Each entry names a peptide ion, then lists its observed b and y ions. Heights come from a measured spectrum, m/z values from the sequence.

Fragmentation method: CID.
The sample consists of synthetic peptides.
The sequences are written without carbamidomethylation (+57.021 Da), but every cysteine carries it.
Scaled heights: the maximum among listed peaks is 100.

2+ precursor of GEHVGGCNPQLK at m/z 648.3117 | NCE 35
(260.197, 2) <y2>,
(324.130, 34) <b3>,
(388.255, 2) <y3>,
(406.161, 1) <b8^2>,
(423.199, 29) <b4>,
(454.688, 1) <b9^2>,
(480.220, 10) <b5>,
(485.308, 12) <y4>,
(486.750, 6) <y9^2>,
(518.717, 7) <b10^2>,
(537.242, 5) <b6>,
(555.280, 74) <y10^2>,
(575.259, 9) <b11^2>,
(599.351, 5) <y5>,
(619.801, 4) <y11^2>,
(697.272, 3) <b7>,
(759.382, 4) <y6>,
(811.315, 11) <b8>,
(816.403, 18) <y7>,
(873.425, 100) <y8>,
(908.368, 2) <b9>,
(972.493, 30) <y9>,
(1036.427, 9) <b10>,
(1149.511, 15) <b11>

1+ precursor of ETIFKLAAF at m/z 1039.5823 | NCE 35
(344.182, 3) <b3>,
(491.250, 8) <b4>,
(549.340, 8) <y5>,
(619.345, 9) <b5>,
(696.408, 13) <y6>,
(732.429, 36) <b6>,
(803.466, 57) <b7>,
(809.492, 1) <y7>,
(874.503, 100) <b8>,
(910.540, 2) <y8>

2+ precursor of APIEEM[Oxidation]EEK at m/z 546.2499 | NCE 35
(169.097, 7) <b2>,
(276.155, 11) <y2>,
(282.181, 6) <b3>,
(405.198, 7) <y3>,
(411.224, 10) <b4>,
(462.205, 25) <y7^2>,
(510.731, 100) <y8^2>,
(540.266, 3) <b5>,
(552.233, 3) <y4>,
(681.276, 28) <y5>,
(687.302, 3) <b6>,
(810.319, 61) <y6>,
(816.344, 22) <b7>,
(923.403, 52) <y7>,
(945.387, 10) <b8>,
(1020.455, 2) <y8>

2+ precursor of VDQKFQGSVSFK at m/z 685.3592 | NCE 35
(215.103, 1) <b2>,
(294.181, 6) <y2>,
(343.161, 7) <b3>,
(381.213, 14) <y3>,
(471.256, 6) <b4>,
(480.282, 7) <y4>,
(514.282, 10) <y9^2>,
(567.314, 6) <y5>,
(578.311, 77) <y10^2>,
(618.325, 15) <b5>,
(624.335, 35) <y6>,
(635.825, 25) <y11^2>,
(746.383, 10) <b6>,
(752.394, 25) <y7>,
(803.405, 3) <b7>,
(890.437, 3) <b8>,
(899.462, 100) <y8>,
(989.505, 8) <b9>,
(1027.557, 21) <y9>,
(1076.537, 4) <b10>,
(1155.616, 3) <y10>,
(1223.605, 6) <b11>

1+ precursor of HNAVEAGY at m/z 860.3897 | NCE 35
(252.109, 8) <b2>,
(310.140, 2) <y3>,
(323.146, 12) <b3>,
(422.215, 41) <b4>,
(439.182, 4) <y4>,
(538.251, 3) <y5>,
(551.257, 60) <b5>,
(609.288, 6) <y6>,
(622.294, 100) <b6>,
(679.316, 67) <b7>,
(723.331, 6) <y7>

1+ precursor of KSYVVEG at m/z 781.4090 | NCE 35
(304.150, 3) <y3>,
(379.198, 6) <b3>,
(403.219, 1) <y4>,
(478.266, 42) <b4>,
(566.282, 6) <y5>,
(577.334, 100) <b5>,
(653.314, 4) <y6>,
(706.377, 79) <b6>

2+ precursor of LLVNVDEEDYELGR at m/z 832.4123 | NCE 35
(326.244, 5) <b3>,
(345.224, 9) <y3>,
(440.287, 12) <b4>,
(441.204, 1) <y7^2>,
(474.267, 14) <y4>,
(539.355, 17) <b5>,
(637.330, 15) <y5>,
(654.382, 6) <b6>,
(669.794, 3) <y11^2>,
(719.328, 27) <y12^2>,
(752.357, 17) <y6>,
(775.870, 3) <y13^2>,
(783.425, 5) <b7>,
(881.400, 21) <y7>,
(912.467, 6) <b8>,
(1010.443, 21) <y8>,
(1027.494, 7) <b9>,
(1125.469, 100) <y9>,
(1190.558, 8) <b10>,
(1224.538, 21) <y10>,
(1319.600, 8) <b11>,
(1338.581, 38) <y11>,
(1432.684, 10) <b12>,
(1437.649, 13) <y12>,
(1489.706, 1) <b13>

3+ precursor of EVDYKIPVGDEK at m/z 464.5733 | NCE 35
(229.118, 1) <b2>,
(274.140, 2) <y5^2>,
(276.155, 9) <y2>,
(322.666, 100) <y6^2>,
(374.697, 5) <b6^2>,
(379.208, 4) <y7^2>,
(443.256, 22) <y8^2>,
(448.204, 29) <y4>,
(524.787, 13) <y9^2>,
(547.272, 11) <y5>,
(558.782, 5) <b10^2>,
(582.301, 36) <y10^2>,
(644.325, 100) <y6>,
(748.388, 1) <b6>

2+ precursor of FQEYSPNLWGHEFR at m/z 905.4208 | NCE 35
(276.134, 6) <b2>,
(322.187, 10) <y2>,
(405.177, 11) <b3>,
(451.230, 6) <y3>,
(568.240, 5) <b4>,
(578.288, 8) <y9^2>,
(588.289, 11) <y4>,
(621.804, 6) <y10^2>,
(645.310, 52) <y5>,
(655.272, 6) <b5>,
(703.336, 12) <y11^2>,
(752.325, 2) <b6>,
(767.857, 26) <y12^2>,
(818.365, 1) <b13^2>,
(831.390, 50) <y6>,
(866.368, 2) <b7>,
(944.474, 11) <y7>,
(979.452, 7) <b8>,
(1058.517, 5) <y8>,
(1155.569, 100) <y9>,
(1165.531, 8) <b9>,
(1222.553, 3) <b10>,
(1242.601, 55) <y10>,
(1359.612, 7) <b11>,
(1405.665, 22) <y11>,
(1488.654, 10) <b12>,
(1534.707, 16) <y12>,
(1635.723, 4) <b13>

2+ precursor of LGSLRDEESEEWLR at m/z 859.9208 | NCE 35
(258.145, 2) <b3>,
(288.203, 4) <y2>,
(371.229, 1) <b4>,
(386.203, 1) <b7^2>,
(474.282, 54) <y3>,
(527.330, 16) <b5>,
(558.762, 2) <b10^2>,
(603.325, 59) <y4>,
(623.283, 4) <b11^2>,
(642.357, 52) <b6>,
(674.810, 8) <y10^2>,
(716.323, 5) <b12^2>,
(731.352, 9) <y11^2>,
(732.367, 11) <y5>,
(771.400, 36) <b7>,
(772.865, 14) <b13^2>,
(774.868, 9) <y12^2>,
(803.379, 8) <y13^2>,
(819.400, 83) <y6>,
(900.442, 58) <b8>,
(948.442, 51) <y7>,
(987.474, 8) <b9>,
(1077.485, 65) <y8>,
(1116.517, 65) <b10>,
(1192.512, 59) <y9>,
(1245.559, 100) <b11>,
(1431.639, 25) <b12>,
(1544.723, 30) <b13>